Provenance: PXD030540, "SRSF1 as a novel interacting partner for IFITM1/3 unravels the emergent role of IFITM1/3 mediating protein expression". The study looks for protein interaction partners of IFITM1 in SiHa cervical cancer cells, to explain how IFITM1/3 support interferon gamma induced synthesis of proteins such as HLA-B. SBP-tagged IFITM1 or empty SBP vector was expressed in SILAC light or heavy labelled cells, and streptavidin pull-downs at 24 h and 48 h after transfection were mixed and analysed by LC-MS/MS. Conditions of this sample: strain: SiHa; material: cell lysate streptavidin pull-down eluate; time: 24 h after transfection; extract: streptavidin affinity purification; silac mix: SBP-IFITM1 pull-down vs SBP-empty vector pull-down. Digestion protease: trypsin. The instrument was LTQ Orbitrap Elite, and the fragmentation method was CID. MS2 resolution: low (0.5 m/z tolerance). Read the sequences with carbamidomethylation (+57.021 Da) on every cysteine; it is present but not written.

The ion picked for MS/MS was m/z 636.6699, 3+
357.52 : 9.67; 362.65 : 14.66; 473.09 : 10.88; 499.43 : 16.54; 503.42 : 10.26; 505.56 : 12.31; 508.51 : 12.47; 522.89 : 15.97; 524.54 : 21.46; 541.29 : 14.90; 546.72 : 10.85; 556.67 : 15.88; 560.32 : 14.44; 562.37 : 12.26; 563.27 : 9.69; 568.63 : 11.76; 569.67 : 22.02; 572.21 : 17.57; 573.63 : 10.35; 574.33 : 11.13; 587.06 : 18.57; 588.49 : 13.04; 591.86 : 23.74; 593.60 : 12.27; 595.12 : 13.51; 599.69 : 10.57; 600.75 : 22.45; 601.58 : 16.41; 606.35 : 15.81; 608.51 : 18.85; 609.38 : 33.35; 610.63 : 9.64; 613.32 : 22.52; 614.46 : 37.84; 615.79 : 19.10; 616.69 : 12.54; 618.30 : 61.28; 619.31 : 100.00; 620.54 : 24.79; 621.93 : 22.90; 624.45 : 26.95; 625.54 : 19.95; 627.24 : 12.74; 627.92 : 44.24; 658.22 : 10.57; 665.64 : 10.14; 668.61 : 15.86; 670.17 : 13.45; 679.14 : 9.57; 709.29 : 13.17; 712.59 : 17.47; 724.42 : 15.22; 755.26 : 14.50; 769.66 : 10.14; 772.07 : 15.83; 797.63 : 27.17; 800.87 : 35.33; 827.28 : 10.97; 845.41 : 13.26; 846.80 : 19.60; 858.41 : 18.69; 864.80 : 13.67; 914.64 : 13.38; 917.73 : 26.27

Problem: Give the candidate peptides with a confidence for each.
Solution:
  LHNFLVEEEDLFLQR[+6.0201] (high, 90%)

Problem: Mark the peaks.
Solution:
800.87 → b13++
797.63 → y6
569.67 → y4
556.67 → b9++
724.42 → b6
864.80 → b14++

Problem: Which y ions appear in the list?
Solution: y4 and y6.